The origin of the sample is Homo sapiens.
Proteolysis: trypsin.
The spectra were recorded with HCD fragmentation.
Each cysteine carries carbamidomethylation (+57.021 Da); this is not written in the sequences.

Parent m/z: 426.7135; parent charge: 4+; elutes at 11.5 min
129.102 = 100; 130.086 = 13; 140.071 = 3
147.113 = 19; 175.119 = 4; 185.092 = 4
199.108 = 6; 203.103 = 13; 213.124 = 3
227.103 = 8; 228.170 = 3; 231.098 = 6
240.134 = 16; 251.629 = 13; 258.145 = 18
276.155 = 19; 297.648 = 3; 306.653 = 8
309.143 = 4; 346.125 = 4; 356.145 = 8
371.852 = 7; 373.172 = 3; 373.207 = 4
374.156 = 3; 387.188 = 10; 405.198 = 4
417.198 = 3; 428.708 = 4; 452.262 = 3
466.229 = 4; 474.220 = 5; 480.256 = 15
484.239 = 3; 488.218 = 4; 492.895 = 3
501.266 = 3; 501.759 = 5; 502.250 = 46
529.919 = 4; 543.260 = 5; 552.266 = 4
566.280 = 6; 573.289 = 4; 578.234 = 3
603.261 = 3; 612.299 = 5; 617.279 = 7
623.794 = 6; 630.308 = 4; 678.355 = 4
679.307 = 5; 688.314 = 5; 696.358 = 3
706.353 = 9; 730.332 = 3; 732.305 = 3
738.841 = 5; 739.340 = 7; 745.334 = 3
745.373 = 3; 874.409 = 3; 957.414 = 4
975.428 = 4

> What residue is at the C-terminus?
That is lysine (K).

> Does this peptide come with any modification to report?
The answer is no.

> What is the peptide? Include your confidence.
VKTEDEKEKDPEEK (99%)

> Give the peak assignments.
y1 147.11, y2 276.16, y3 405.20, y3 2+ 203.10, y4 502.25, y4 2+ 251.63, y5 617.28, y5 2+ 309.14, y6 745.37, y7 874.41, y8 2+ 501.76, y9 2+ 566.28, y10 2+ 623.79, y11 2+ 688.31, y12 2+ 738.84, y12 3+ 492.90, b2 228.17, b5 573.29, y1-H2O 129.10, y1-NH3 130.09, y2-H2O 258.15, y3-H2O 387.19, y4-H2O 484.24, y7-H2O 2+ 428.71, y11-H2O 2+ 679.31, y12-NH3 2+ 730.33, internal-PE-CO 199.11, internal-PE 227.10, internal-TE 231.10, internal-TED 346.13, internal-PEE 356.15, internal-DEK 373.17, internal-KTED 474.22, internal-KEKD 501.27, y12 2+ M+1 739.34

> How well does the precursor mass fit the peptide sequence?
By calculation the m/z is 426.7138, which means an error of -0.7 ppm.

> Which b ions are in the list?
b2 and b5.